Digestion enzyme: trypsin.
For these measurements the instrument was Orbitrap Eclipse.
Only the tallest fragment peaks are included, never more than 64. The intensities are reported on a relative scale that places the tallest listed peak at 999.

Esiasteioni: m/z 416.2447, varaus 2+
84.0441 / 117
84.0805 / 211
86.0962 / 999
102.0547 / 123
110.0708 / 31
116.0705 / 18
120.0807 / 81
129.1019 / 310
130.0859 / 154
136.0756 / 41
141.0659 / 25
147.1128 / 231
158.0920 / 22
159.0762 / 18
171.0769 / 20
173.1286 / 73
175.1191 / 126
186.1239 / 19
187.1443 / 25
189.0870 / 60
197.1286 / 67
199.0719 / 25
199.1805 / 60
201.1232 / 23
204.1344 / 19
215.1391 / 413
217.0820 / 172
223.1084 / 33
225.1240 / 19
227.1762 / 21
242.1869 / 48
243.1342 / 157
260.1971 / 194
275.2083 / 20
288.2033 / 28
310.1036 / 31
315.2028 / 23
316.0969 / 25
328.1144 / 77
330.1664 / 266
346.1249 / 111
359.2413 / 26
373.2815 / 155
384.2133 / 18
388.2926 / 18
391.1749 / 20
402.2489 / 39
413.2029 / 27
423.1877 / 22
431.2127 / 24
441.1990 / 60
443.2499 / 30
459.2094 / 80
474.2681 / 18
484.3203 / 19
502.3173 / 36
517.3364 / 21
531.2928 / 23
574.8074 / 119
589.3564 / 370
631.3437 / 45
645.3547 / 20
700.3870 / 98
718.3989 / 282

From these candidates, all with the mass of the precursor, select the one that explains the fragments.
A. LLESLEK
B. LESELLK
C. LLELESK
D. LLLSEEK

Choice B (LESELLK). Matching b and y ions: 4 for A, 8 for B, 3 for C and 3 for D.

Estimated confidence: 99%
What each peak is: 86.10 is imm. L/I, 215.14 is a2, 589.36 is y5, 129.10 is y1-H2O, 718.40 is y6, 330.17 is b3, 147.11 is y1, 84.08 is imm. K-NH3, 260.20 is y2, 217.08 is int. ES, 243.13 is b2, 373.28 is y3, 130.09 is y1-NH3, 102.05 is imm. E, 84.04 is imm. E-H2O, 346.12 is int. ESE, 700.39 is y6-H2O, 459.21 is b4, 328.11 is int. ESE-H2O, 441.20 is b4-H2O, 199.18 is int. LL-CO, 189.09 is int. ES-CO, 242.19 is y2-H2O, 443.25 is int. SELL, 199.07 is int. ES-H2O, 431.21 is a4, 227.18 is int. LL, 225.12 is b2-H2O